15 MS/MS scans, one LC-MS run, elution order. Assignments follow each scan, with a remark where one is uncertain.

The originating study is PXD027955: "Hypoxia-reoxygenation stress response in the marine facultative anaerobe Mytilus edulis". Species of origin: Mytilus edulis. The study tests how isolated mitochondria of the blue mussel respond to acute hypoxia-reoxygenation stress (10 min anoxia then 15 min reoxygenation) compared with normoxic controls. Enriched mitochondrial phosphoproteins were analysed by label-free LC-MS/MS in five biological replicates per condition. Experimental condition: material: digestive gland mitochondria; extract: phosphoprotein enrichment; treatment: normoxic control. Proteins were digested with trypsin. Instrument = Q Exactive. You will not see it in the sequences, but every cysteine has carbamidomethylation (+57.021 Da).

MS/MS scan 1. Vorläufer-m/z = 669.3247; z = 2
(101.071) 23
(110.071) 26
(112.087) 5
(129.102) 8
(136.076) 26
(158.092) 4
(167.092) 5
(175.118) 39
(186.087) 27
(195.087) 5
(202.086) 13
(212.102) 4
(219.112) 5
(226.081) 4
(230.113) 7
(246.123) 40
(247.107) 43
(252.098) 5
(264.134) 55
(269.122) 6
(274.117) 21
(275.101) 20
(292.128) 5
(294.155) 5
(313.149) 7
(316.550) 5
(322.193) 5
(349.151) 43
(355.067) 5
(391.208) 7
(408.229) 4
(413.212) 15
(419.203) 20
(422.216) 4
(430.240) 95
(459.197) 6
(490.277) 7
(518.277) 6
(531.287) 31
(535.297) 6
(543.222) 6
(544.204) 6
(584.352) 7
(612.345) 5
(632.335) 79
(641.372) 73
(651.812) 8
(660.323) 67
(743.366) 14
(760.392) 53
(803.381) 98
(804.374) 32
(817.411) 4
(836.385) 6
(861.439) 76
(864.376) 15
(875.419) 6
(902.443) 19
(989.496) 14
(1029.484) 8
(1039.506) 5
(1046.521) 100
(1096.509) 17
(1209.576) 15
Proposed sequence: unidentified

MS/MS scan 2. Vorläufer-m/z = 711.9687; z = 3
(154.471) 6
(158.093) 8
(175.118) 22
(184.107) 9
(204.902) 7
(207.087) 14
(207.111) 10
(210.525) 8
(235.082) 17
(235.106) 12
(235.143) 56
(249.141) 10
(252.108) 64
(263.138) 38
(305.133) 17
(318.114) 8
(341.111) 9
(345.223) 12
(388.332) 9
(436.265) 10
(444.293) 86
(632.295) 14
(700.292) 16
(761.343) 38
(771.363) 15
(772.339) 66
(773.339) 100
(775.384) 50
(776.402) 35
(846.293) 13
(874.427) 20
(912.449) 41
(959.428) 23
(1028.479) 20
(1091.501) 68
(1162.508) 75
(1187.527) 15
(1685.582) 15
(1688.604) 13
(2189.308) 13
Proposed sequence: HNAYMTNNCDHSEDVGIR with an M+1 precursor
Assignment confidence: 0.90
PTMs: only the fixed ones
Molecular formula: C85H129N29O32S2
Explained intensity: 29%
Backbone bonds with an ion: 6 of 17
Protein's organism: Mytilus edulis
Labelled peaks: y1-NH3+ (158.093), y1+ (175.118), b2-NH3+ (235.082), b2+ (252.108), b3-H2O+ (305.133), y3+ (345.223), y4+ (444.293), y7+ (775.384), y8+ (912.449)

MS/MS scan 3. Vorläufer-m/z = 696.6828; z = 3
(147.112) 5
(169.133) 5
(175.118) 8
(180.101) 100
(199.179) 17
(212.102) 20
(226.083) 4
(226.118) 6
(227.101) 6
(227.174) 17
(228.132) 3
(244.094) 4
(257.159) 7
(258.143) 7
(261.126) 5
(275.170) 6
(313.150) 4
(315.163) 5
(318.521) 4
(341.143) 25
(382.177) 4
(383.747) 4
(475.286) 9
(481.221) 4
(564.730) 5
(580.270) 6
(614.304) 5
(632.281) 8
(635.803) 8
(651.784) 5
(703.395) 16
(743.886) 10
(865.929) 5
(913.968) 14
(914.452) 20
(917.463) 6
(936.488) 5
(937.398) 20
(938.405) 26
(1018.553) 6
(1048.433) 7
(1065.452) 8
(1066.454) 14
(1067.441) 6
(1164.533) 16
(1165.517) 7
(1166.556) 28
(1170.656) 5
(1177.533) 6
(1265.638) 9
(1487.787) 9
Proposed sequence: LM[+15.9949]PNEPENKTDVVESLQK with an M+1 precursor
Assignment confidence: 0.75
Lower-ranked matches: LM[+15.9949]PN[+0.9840]EPENKTDVVESLQK (confidence 0.15)
Protein's organism: Mytilus edulis
Labelled peaks under the best match: y1+ (147.112), y2-H2O+ (257.159), y2-NH3+ (258.143), b2+ (261.126), y2+ (275.170), y4+ (475.286), y6+ (703.395), y13++ (743.886), y16++ (913.968), y9+ (1018.553)

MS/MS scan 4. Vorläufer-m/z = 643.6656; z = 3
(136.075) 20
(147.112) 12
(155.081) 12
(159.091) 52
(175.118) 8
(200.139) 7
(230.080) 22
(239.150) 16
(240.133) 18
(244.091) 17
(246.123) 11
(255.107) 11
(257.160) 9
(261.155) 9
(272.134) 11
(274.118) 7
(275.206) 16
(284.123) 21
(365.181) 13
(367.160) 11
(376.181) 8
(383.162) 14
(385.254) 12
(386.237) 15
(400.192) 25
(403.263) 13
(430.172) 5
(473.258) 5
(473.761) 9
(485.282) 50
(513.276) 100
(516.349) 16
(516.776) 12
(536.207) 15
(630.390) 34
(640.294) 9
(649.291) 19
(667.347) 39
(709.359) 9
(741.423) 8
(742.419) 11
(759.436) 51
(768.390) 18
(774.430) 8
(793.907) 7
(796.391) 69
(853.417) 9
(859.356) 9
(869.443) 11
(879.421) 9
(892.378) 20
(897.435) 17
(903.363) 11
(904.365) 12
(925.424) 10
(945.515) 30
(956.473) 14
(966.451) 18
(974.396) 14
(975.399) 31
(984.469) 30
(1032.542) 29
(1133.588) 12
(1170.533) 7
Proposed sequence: unidentified

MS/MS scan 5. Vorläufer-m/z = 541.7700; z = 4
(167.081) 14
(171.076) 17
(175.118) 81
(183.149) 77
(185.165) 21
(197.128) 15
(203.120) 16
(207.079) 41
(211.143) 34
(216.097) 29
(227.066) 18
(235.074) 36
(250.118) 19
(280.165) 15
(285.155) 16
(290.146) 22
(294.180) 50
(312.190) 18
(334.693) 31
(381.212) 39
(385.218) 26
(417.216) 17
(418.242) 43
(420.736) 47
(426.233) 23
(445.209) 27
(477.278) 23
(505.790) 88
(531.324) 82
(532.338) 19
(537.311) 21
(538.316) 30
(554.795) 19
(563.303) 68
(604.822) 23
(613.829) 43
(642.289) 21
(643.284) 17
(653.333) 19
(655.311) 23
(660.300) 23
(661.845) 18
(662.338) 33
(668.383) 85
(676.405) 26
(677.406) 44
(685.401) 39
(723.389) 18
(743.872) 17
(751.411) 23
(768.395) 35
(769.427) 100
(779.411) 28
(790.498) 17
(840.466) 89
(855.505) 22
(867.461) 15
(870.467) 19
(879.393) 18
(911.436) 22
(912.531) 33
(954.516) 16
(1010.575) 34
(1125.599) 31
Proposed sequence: M[+15.9949]SPITNYNTN[+0.9840]GLATHLKDR with an M+1 precursor
Assignment confidence: 0.90
PTMs: oxidation on M1 and deamidation on N10
Molecular formula: C91H147N27O32S
Explained intensity: 69%
Backbone bonds with an ion: 14 of 18
Labelled peaks: b2-CH4SO+ (171.076), y1+ (175.118), internal PI-CO (183.149), a2+ (207.079), internal PI (211.143), internal TN (216.097), b2+ (235.074), y2+ (290.146), internal PIT-H2O (294.180), internal PIT (312.190), y5++ (334.693), b4-CH4SO+ (381.212), y6++ (385.218), a4+ (417.216), y3+ (418.242), y7++ (420.736), internal PITN (426.233), b4+ (445.209), y8++ (477.278), y9++ (505.790), y4+ (531.324), y10-NH3++ (554.795), y10++ (563.303), y11-H2O++ (604.822), y11++ (613.829), b6-H2O+ (642.289), b6+ (660.300), y12-H2O++ (661.845), y12-NH3++ (662.338), y5+ (668.383), y13-NH3++ (743.872), y6+ (769.427), y7+ (840.466), y9+ (1010.575), y10+ (1125.599)

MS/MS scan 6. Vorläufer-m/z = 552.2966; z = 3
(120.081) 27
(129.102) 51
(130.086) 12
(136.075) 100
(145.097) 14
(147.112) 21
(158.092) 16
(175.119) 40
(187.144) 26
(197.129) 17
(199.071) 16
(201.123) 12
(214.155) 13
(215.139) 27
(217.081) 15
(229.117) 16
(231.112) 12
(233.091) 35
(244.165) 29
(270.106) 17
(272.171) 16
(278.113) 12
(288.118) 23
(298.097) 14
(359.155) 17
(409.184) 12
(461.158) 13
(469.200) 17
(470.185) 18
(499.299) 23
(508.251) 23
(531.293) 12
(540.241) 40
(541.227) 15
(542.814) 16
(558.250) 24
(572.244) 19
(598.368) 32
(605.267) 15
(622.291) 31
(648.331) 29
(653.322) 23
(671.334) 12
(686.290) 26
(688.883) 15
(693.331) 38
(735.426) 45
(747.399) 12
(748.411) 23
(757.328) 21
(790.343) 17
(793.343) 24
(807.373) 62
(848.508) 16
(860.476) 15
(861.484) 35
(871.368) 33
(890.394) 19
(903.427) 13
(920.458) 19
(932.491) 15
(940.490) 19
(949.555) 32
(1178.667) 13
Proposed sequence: YNPTTQTLHVNLPR with an M+1 precursor
Assignment confidence: 0.99
PTMs: none
Molecular formula: C73H116N22O22
Explained intensity: 24%
Backbone bonds with an ion: 9 of 13
Protein's organism: Mytilus edulis
Labelled peaks: imm. Y (136.075), y1-NH3+ (158.092), y1+ (175.119), y2+ (272.171), b2+ (278.113), y4+ (499.299), y5+ (598.368), y12++ (688.883), y6+ (735.426), y7+ (848.508), y8+ (949.555), y10+ (1178.667)

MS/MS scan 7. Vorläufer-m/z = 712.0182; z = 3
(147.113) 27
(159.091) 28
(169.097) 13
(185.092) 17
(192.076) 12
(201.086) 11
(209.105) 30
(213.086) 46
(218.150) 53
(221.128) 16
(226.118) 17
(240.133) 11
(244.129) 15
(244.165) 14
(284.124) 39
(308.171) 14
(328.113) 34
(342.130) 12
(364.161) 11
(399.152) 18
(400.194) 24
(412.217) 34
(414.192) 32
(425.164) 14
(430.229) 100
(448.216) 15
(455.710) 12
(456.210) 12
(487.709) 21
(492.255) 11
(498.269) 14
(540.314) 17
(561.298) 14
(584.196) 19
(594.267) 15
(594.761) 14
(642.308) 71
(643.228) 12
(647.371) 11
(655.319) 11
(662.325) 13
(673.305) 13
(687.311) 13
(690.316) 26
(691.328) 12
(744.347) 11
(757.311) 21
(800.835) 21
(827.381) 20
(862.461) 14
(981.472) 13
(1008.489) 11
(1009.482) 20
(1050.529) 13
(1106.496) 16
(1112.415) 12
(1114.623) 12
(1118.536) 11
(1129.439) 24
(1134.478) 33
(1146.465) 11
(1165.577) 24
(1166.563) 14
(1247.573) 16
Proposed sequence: RFEQEHM[+15.9949]VN[+0.9840]WITSNVVK
Assignment confidence: 0.40
Labelled peaks: y1+ (147.113), imm. W (159.091), b6++ (414.192), b7++ (487.709), b9++ (594.761), y6+ (647.371), a5+ (662.325), b5-NH3+ (673.305), b5+ (690.316), b11++ (744.347), b6+ (827.381), b8-CH4SO+ (1009.482)

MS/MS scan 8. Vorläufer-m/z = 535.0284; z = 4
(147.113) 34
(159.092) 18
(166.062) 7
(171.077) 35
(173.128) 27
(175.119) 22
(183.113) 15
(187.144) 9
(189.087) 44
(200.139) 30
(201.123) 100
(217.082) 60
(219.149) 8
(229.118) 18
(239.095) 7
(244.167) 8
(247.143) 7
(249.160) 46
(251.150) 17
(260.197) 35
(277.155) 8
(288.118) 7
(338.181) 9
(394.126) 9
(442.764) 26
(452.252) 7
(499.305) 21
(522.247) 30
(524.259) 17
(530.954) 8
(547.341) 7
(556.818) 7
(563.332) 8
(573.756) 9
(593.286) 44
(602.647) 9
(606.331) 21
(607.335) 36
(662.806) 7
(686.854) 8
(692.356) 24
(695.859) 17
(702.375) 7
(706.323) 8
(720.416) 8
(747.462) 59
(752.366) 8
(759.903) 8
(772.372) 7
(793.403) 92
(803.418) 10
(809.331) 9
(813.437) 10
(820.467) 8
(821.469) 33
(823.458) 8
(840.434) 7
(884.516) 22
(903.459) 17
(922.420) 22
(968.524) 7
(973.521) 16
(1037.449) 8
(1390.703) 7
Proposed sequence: TDISEAKYDDIHSLTSVLK with an M+2 precursor
Assignment confidence: 0.99
PTMs: none
Molecular formula: C93H151N23O34
Explained intensity: 32%
Backbone bonds with an ion: 11 of 18
Protein's organism: Mytilus edulis
Labelled peaks: y1+ (147.113), a2+ (189.087), b2+ (217.082), y2+ (260.197), internal SEA (288.118), internal IHS (338.181), internal YDD (394.126), y8++ (442.764), y9++ (499.305), y5+ (547.341), y10++ (556.818), y16+++ (602.647), y12-H2O++ (686.854), y12++ (695.859), y7+ (747.462), y13++ (759.903), y8+ (884.516), y16++ (903.459), y12+ (1390.703)

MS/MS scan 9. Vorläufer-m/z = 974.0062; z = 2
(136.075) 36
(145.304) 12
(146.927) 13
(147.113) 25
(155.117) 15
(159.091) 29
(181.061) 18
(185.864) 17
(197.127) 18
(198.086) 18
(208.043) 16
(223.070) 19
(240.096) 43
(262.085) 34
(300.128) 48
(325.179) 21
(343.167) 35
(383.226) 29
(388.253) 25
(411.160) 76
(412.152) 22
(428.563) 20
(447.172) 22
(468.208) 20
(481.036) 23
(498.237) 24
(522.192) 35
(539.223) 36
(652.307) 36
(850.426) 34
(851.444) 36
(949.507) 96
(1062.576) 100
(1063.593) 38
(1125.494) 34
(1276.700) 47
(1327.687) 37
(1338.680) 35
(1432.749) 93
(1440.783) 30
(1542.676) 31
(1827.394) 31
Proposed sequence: EQNGQLDVLVNNAYAAVK with an M+1 precursor
Assignment confidence: 0.90
PTMs: none
Molecular formula: C84H136N24O29
Explained intensity: 44%
Backbone bonds with an ion: 6 of 17
Protein's organism: Mytilus edulis
Labelled peaks: imm. Y (136.075), y1+ (147.113), b2-H2O+ (240.096), internal QNG (300.128), y4+ (388.253), b4-H2O+ (411.160), b4-NH3+ (412.152), b5-H2O+ (539.223), b6-H2O+ (652.307), y8+ (850.426), y9+ (949.507), y10+ (1062.576), y12+ (1276.700)

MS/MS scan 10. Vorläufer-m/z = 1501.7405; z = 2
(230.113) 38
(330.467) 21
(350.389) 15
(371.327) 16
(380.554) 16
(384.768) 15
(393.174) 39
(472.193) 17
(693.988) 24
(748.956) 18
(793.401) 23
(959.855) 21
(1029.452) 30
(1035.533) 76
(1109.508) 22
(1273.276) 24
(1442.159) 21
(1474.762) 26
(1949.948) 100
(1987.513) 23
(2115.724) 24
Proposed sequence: TQYLLGYNVPSYQYLYNQGNQYALK with an M+1 precursor
Assignment confidence: 0.55
Labelled peaks: b2+ (230.113), b3+ (393.174), y13-NH3++ (793.401), y9+ (1035.533), y12+ (1474.762), y16+ (1949.948)

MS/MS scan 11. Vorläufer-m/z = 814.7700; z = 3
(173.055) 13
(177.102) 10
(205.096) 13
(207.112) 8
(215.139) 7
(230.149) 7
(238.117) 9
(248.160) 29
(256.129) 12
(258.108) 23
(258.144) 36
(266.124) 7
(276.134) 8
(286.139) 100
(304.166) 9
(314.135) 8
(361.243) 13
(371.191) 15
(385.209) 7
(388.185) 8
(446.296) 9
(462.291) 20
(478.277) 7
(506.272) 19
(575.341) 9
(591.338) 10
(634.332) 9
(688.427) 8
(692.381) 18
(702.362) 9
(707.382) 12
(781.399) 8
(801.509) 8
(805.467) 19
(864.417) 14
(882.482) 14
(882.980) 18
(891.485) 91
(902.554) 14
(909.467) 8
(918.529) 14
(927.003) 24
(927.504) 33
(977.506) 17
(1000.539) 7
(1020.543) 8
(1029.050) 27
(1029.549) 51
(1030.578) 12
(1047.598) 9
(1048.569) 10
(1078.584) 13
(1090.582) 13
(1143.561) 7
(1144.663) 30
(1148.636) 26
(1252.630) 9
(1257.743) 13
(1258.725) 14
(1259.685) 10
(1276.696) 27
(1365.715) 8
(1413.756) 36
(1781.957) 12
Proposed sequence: DGLVGFAPGTLHQTEILTETLTK with an M+1 precursor
Assignment confidence: 0.99
PTMs: none
Molecular formula: C109H177N27O36
Explained intensity: 72%
Backbone bonds with an ion: 16 of 22
Protein's organism: Mytilus edulis
Labelled peaks: b2+ (173.055), internal GF-CO (177.102), internal GF (205.096), internal TL (215.139), y2-H2O+ (230.149), internal PGT-H2O (238.117), y2+ (248.160), internal PGT (256.129), a3+ (258.144), internal HQ (266.124), internal GFA (276.134), b3+ (286.139), internal VGF (304.166), y3+ (361.243), b4+ (385.209), y4+ (462.291), internal PGTLH (506.272), y5+ (591.338), internal PGTLHQ (634.332), y6+ (692.381), y12++ (707.382), y7+ (805.467), y16-H2O++ (882.482), y16-NH3++ (882.980), y16++ (891.485), y17++ (927.003), y17++ M+1 (927.504), y18++ (1000.539), y19-NH3++ (1020.543), y19++ (1029.050), y19++ M+1 (1029.549), y9+ (1047.598), y20++ (1078.584), y10+ (1148.636), y11+ (1276.696), y12+ (1413.756), y16+ (1781.957)

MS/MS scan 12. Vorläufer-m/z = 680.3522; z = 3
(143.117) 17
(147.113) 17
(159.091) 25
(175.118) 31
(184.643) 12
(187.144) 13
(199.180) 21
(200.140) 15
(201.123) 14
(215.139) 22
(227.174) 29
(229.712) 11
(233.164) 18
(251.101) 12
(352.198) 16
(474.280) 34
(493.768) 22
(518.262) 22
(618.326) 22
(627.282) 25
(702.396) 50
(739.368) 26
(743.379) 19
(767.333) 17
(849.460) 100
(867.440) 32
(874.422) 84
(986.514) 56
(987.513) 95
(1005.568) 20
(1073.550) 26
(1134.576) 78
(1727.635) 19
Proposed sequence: AN[+0.9840]GRPEIQVSHFLDWLR
Assignment confidence: 0.90
PTMs: deamidation on N2
Molecular formula: C92H139N27O26
Explained intensity: 44%
Backbone bonds with an ion: 9 of 16
Protein's organism: Mytilus edulis
Labelled peaks: imm. W (159.091), y1+ (175.118), y3+ (474.280), y7++ (493.768), b10-H2O++ (518.262), y15+++ (618.326), y5+ (702.396), b7+ (739.368), y6+ (849.460), b8+ (867.440), y7+ (986.514), y8+ (1073.550)

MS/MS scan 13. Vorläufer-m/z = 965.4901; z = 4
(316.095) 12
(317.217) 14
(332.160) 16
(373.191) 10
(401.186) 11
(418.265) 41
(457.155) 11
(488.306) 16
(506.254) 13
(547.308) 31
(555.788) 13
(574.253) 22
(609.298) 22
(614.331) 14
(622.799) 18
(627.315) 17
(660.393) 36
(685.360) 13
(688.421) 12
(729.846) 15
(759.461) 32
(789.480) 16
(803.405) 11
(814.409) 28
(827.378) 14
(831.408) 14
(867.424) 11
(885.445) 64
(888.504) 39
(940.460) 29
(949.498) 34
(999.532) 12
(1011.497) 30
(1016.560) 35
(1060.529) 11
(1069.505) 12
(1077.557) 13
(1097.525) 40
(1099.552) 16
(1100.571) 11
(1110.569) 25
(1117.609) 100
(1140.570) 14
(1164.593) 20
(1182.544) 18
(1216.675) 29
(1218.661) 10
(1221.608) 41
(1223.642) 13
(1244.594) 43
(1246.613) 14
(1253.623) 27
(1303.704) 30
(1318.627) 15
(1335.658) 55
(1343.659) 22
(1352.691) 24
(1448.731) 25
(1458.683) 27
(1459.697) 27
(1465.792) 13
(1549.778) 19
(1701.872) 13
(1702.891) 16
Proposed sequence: ELPDEDKIELAVIN[+0.9840]PAYVM[+15.9949]GPVINGSQCTSLEIVK
Assignment confidence: 0.70
Lower-ranked matches: ELPDEDKIELAVINPAYVM[+15.9949]GPVINGSQCTSLEIVK with an M+1 precursor (confidence 0.20)
Protein's organism: Mytilus edulis
Labelled peaks under the best match: internal PAY (332.160), internal VM[+15.9949]GP (401.186), internal PDED (457.155), y4+ (488.306), b11++ (627.315), y6+ (688.421), y7+ (789.480), y15-NH3++ (814.409), b7+ (827.378), b8+ (940.460), y8+ (949.498), y9-NH3+ (1060.529), b9+ (1069.505), y9+ (1077.557), y10+ (1164.593), y11+ (1221.608), b11+ (1253.623), y12-NH3+ (1318.627), y12+ (1335.658), b12+ (1352.691), y13+ (1448.731), b13+ (1465.792), y16+ (1701.872), y31++ (1702.891)

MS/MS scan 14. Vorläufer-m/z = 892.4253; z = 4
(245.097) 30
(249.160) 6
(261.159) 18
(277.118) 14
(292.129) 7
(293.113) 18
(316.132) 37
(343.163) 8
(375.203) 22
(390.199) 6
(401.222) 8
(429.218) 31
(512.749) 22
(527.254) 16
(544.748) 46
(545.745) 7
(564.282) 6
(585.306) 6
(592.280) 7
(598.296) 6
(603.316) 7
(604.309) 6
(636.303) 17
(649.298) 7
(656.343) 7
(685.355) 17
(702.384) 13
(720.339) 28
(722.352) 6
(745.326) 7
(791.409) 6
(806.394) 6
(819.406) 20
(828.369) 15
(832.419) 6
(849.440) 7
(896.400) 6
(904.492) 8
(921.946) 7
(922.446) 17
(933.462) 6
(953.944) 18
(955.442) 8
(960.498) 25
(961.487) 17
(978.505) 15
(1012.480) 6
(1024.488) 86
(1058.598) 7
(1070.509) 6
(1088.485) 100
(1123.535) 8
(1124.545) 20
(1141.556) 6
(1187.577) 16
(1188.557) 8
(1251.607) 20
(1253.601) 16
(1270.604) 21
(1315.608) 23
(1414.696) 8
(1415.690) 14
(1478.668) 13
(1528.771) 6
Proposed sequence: LFNLDVFEYELYNPM[+15.9949]ALYGAVPVM[+31.9898]MAHNEK
Assignment confidence: 0.45
Lower-ranked matches: LFNLDVFEYELYNPM[+15.9949]ALYGAVPVMM[+31.9898]AHNEK (confidence 0.40)
Protein's organism: Mytilus edulis
Labelled peaks under the best match: internal PM[+15.9949] (245.097), b2+ (261.159), internal FE (277.118), internal YGA (292.129), internal EY (293.113), internal PM[+15.9949]A (316.132), internal NLD (343.163), b3+ (375.203), y3+ (390.199), internal PM[+15.9949]AL (429.218), y4+ (527.254), y9++ (544.748), b5-H2O+ (585.306), internal PM[+15.9949]ALY (592.280), y5+ (598.296), b5+ (603.316), y17+++ (636.303), y12-H2O++ (649.298), b6-NH3+ (685.355), b6+ (702.384), b7-NH3+ (832.419), b7+ (849.440), y16-H2O++ (896.400), y17-CH4SO++ (921.946), y17++ (953.944), b8-H2O+ (960.498), b8+ (978.505), y9+ (1088.485), b9-H2O+ (1123.535), b9-NH3+ (1124.545), b9+ (1141.556), y10+ (1187.577), b10+ (1270.604), y12+ (1315.608), y13+ (1478.668)

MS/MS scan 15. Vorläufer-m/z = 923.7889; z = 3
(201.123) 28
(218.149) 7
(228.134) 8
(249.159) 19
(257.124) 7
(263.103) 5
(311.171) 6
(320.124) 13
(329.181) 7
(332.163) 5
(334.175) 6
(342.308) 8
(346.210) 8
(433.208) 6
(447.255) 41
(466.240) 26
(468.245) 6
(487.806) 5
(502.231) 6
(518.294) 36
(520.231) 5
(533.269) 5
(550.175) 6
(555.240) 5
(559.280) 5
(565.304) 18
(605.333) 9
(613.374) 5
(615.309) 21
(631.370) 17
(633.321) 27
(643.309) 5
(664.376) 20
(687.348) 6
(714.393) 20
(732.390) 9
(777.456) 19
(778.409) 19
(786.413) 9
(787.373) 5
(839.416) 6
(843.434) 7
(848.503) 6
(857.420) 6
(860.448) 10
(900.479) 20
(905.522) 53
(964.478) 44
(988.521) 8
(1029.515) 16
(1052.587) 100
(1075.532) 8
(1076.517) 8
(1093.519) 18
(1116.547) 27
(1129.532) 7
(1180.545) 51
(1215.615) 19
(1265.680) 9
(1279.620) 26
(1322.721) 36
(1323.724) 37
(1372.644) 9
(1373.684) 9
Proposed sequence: TVFDGIVQQSLDSVVSEGEM[+15.9949]LATQAK with an M+1 precursor
Assignment confidence: 0.55
Lower-ranked matches: TVFDGIVQQ[+0.9840]SLDSVVSEGEM[+15.9949]LATQAK (confidence 0.30)
Protein's organism: Mytilus edulis
Labelled peaks under the best match: b2+ (201.123), y2+ (218.149), internal VQ (228.134), internal QQ (257.124), internal FD (263.103), internal FDG (320.124), y3-NH3+ (329.181), internal M[+15.9949]LA (332.163), y3+ (346.210), internal FDGI (433.208), y4+ (447.255), b5-H2O+ (502.231), y5+ (518.294), b5+ (520.231), y6-H2O+ (613.374), b6-H2O+ (615.309), y6+ (631.370), b6+ (633.321), b7+ (732.390), y7+ (778.409), b8-NH3+ (843.434), b8+ (860.448), y9-CH4SO+ (900.479), y9+ (964.478), b9+ (988.521), y10-CH4SO+ (1029.515), b10+ (1075.532), y10+ (1093.519), y21-NH3++ (1116.547), y11+ (1180.545), y12-CH4SO+ (1215.615), y12+ (1279.620)